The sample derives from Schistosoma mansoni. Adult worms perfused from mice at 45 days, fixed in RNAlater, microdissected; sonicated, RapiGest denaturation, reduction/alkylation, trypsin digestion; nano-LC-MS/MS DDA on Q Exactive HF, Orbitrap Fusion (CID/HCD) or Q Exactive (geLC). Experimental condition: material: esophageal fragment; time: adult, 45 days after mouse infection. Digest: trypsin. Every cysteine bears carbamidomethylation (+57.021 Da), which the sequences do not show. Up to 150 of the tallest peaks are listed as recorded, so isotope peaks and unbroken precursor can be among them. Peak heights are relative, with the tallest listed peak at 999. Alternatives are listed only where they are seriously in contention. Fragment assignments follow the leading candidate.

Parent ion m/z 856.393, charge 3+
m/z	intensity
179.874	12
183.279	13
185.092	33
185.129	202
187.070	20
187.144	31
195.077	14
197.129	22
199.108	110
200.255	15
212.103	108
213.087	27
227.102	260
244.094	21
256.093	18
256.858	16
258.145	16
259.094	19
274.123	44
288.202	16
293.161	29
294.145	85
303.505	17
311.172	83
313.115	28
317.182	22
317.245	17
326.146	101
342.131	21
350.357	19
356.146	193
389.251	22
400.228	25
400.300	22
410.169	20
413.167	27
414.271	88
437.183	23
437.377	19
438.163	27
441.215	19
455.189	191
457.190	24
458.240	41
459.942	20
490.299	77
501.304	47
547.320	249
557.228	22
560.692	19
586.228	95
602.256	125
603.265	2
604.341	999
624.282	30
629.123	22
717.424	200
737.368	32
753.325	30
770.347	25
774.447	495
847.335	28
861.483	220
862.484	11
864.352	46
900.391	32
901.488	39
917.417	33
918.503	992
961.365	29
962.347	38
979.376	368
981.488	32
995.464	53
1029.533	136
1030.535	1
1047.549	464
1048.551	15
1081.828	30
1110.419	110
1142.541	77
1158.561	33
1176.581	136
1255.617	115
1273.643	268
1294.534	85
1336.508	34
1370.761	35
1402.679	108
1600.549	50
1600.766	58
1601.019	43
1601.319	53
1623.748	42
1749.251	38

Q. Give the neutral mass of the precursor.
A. That works out to 2566.157 Da: (m/z − 1.00728) × 3.

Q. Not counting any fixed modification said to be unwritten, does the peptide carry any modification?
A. Nope.

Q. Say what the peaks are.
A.
288.202 → y2
389.251 → y3
490.299 → y4
547.320 → y5
604.341 → y6
717.424 → y7
774.447 → y8
861.483 → y9
918.503 → y10
1047.549 → y11
1176.581 → y12
1273.643 → y13
185.129 → b2
770.347 → b7
917.417 → b8
1294.534 → b11
901.488 → y10-NH3
1029.533 → y11-H2O
1158.561 → y12-H2O
1255.617 → y13-H2O
624.282 → b6-NH3
753.325 → b7-NH3
900.391 → b8-NH3
185.092 → int DP-CO
187.070 → int EG
199.108 → int PE-CO
213.087 → int DP
227.102 → int PE
244.094 → int NE
258.145 → int SGL
259.094 → int EE
326.146 → int PNN
342.131 → int DPE
356.146 → int PEE
410.169 → int FFD
413.167 → int PEEG
455.189 → int PNNE
457.190 → int MPNN
602.256 → int PNNEF
862.484 → y9 iso1
1030.535 → y11-H2O iso1
1048.551 → y11 iso1

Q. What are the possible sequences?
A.
  AIMPNNEFFDDPEEGSGLGGTTLR [0.99]
Looks chimeric with: NPVFLFYSEDSPGIK (2+), giving b2 212.103, b3 311.172, y4 414.271, b4 458.240, y5 501.304, y9 995.464, y10 1142.541